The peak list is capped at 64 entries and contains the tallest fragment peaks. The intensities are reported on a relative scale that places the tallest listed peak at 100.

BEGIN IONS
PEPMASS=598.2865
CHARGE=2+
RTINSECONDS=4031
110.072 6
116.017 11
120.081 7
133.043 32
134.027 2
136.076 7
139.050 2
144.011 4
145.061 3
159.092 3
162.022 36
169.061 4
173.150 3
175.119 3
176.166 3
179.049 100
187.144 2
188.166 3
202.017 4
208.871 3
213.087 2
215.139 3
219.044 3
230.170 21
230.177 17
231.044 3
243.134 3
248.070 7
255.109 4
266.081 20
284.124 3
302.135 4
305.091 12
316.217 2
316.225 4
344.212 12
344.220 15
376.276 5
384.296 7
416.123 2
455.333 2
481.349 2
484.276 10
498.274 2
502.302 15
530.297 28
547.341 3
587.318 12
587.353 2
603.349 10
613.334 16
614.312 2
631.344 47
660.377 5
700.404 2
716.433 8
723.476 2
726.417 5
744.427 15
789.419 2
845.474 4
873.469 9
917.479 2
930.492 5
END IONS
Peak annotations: 179.049 -> y1, 266.081 -> y2, 344.212 -> b1, 530.297 -> b2, 631.344 -> b3, 744.427 -> b4, 873.469 -> b5, 930.492 -> b6, 248.070 -> y2-H2O, 305.091 -> y3-H2O, 613.334 -> b3-H2O, 614.312 -> b3-NH3, 726.417 -> b4-H2O, 316.217 -> a1, 502.302 -> a2, 603.349 -> a3, 716.433 -> a4, 845.474 -> a5, 145.061 -> int. GS, 187.144 -> int. TL-CO, 215.139 -> int. TL, 243.134 -> int. LE, 133.043 -> Imm-C(cam), 159.092 -> Imm-W, 230.170 -> tag ion
Hits:
* [+229.1629]-NWTLEGSC[+57.0215], probability 99%
Explained intensity: 64% | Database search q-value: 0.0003 | Source protein: Phosphoribosylformylglycinamidine synthase (PFAS, O15067) | Position in protein: 1331-1338 | Protein's organism: Homo sapiens

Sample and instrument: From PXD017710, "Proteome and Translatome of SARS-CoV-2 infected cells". The sample is from Homo sapiens. Conditions of this sample: run type: fraction series; material: cells; fraction: 3. Protease: trypsin. Precursors were fragmented using HCD; instrument: Q Exactive HF.